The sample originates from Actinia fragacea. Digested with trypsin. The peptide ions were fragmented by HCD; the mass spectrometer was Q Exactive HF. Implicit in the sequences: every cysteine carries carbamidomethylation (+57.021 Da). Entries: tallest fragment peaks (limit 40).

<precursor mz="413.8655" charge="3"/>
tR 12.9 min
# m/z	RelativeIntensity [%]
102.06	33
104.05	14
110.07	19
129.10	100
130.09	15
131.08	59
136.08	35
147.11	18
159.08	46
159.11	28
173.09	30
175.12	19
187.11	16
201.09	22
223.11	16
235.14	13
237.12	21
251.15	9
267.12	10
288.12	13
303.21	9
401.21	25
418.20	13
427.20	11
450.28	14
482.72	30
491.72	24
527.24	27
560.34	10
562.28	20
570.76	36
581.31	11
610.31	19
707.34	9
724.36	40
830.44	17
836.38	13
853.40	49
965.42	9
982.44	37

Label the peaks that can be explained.
147.11 is y1 +K; 303.21 is y2 +R; 450.28 is y3 +F; 610.31 is y4 +C; 724.36 is y5 +N; 853.40 is y6 +E; 427.20 is y6^2; 982.44 is y7 +E; 491.72 is y7^2; 527.24 is y8^2 +A; 570.76 is y9^2 +S; 187.11 is b2 +VS; 129.10 is y1-H2O; 130.09 is y1-NH3; 836.38 is y6-NH3; 418.20 is y6-H2O^2; 965.42 is y7-NH3; 482.72 is y7-H2O^2; 159.11 is a2; 131.08 is int SA-CO; 159.08 is int SA; 173.09 is int AE-CO; 201.09 is int AE; 288.12 is int SAE; 102.06 is imm. E

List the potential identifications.
VSAEENCFRK - 99%

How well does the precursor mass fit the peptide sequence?
Theoretical m/z = 413.8644, thus error = +2.7 ppm.